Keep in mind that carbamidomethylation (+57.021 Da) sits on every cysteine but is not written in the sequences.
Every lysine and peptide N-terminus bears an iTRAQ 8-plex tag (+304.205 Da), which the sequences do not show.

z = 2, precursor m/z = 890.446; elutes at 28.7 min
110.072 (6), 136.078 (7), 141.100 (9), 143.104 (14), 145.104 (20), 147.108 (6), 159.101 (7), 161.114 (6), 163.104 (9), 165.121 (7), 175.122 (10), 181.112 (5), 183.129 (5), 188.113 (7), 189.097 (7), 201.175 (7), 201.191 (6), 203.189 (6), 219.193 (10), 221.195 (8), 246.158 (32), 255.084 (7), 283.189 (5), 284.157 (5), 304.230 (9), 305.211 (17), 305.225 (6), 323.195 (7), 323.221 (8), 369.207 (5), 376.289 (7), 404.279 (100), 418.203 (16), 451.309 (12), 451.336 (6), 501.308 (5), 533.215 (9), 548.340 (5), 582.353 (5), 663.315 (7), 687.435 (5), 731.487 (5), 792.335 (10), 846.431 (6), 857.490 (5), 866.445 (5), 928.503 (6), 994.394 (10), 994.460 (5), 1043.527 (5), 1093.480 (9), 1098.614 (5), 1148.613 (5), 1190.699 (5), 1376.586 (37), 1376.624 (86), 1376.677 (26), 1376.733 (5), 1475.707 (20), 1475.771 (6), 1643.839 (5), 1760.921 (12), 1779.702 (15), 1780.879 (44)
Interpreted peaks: 175.12 y1 | 246.16 y2 | 305.21 cleaved tag | 376.29 a1 | 404.28 b1 | 418.20 y4 | 687.44 b4 | 792.34 y8 | 994.39 y10 | 1093.48 y11 | 1098.61 b9-H2O | 1376.62 y14
Rank 1: VPSVVAMAGMN(deam)GDAR
Confidence in the match: 95%
Chemical formula: C67[13C]7H126N21[15N]O24S2; Cleavages seen: 7 of 14; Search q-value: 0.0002; Measured neutral mass: 1778.877 Da; Order not shown by the fragments: P2-V4, A6-M7, A8-N11, G12-D13

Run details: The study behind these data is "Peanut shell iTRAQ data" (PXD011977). The sample derives from Arachis hypogaea. The sample: run type: fraction series; material: shell; extract: high-pH reversed-phase peptide fraction; itraq channels: mixed treatment conditions. Digest: trypsin. Data acquired on TripleTOF 5600.